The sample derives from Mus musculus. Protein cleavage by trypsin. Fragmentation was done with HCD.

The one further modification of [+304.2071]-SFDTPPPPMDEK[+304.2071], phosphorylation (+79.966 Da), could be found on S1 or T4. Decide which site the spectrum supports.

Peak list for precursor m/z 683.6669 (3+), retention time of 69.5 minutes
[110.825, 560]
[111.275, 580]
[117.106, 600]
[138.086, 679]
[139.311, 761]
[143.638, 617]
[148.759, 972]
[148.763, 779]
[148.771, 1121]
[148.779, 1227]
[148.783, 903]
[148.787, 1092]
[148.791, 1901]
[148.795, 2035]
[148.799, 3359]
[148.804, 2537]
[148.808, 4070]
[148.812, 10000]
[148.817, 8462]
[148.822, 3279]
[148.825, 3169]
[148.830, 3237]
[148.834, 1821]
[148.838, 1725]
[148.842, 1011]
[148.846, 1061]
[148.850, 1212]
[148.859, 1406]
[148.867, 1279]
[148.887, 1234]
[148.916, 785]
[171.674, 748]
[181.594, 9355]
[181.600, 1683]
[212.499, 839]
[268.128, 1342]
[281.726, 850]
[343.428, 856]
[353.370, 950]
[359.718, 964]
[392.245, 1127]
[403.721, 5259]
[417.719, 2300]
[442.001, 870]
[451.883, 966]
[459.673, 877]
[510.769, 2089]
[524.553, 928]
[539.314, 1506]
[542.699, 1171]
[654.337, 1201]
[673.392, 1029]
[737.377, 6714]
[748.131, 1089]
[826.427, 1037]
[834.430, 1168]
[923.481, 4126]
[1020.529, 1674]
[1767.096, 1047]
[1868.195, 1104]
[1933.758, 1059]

Site = T4; peptide = [+304.2071]-SFDT[+79.9663]PPPPMDEK[+304.2071]. Putting the modification on T4 matches b1 at 392.245, b2 at 539.314 and b3 at 654.337; putting it on S1 does not.

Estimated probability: 99%
Assigned peaks:
826.427  y4
923.481  y5
1020.529  y6
510.769  y6^2
392.245  b1
539.314  b2
654.337  b3
737.377  b4-98
834.430  b5-98